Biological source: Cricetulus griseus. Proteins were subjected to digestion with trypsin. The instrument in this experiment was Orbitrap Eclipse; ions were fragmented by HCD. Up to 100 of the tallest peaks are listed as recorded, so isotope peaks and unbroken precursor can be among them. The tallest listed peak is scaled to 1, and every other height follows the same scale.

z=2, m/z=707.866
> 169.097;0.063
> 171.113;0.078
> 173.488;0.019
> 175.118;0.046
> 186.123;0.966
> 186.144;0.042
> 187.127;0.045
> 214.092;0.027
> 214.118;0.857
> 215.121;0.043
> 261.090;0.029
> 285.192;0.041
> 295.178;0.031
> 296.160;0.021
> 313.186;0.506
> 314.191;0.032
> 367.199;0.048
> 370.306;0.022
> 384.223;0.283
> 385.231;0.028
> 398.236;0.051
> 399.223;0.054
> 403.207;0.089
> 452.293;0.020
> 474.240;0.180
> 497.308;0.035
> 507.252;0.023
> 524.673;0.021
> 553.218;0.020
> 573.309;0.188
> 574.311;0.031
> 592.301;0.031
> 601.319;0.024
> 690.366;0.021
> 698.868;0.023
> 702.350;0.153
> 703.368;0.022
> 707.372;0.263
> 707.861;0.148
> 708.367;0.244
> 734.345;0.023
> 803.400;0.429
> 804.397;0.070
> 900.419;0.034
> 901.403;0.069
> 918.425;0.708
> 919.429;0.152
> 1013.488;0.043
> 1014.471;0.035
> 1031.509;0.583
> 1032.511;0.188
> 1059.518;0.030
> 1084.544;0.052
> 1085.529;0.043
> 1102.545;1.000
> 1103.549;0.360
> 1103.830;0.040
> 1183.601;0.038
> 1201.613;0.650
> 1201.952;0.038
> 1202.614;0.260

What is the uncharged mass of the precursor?
The value is 1413.717 Da, the product of (m/z − 1.00728) and 2.

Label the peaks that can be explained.
y1 +R = 175.118; y3 +NN = 403.207; y4 +A = 474.240; y5 +V = 573.309; y6 +E = 702.350; y7 +T = 803.400; y8 +D = 918.425; y9 +L = 1031.509; y10 +A = 1102.545; y11 +V = 1201.613; b2 +NV = 214.118; b3 +V = 313.186; b4 +A = 384.223; b5 +L = 497.308; y8-H2O = 900.419; y8-NH3 = 901.403; y9-H2O(2+) = 507.252; y10-H2O = 1084.544; y10-NH3 = 1085.529; y11-H2O = 1183.601; y11-H2O(2+) = 592.301; b3-H2O = 295.178; b3-NH3 = 296.160; b4-NH3 = 367.199; a2 = 186.123; a3 = 285.192; p(2+) = 707.861; VA internal = 171.113; VALD internal = 399.223; a2 M+1 = 187.127; b2 M+1 = 215.121; b3 M+1 = 314.191; y5 M+1 = 574.311; p(2+) M+1 = 708.367; y7 M+1 = 804.397; y8 M+1 = 919.429; y9 M+1 = 1032.511; y10 M+1 = 1103.549; y11 M+1 = 1202.614

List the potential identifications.
NVVALDTEVANNR
Estimated confidence: 0.99
Not ruled out: none

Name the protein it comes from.
Low-density lipoprotein receptor (LDLR, P35950), residues 429 to 441; number of other genes with the same peptide: 2.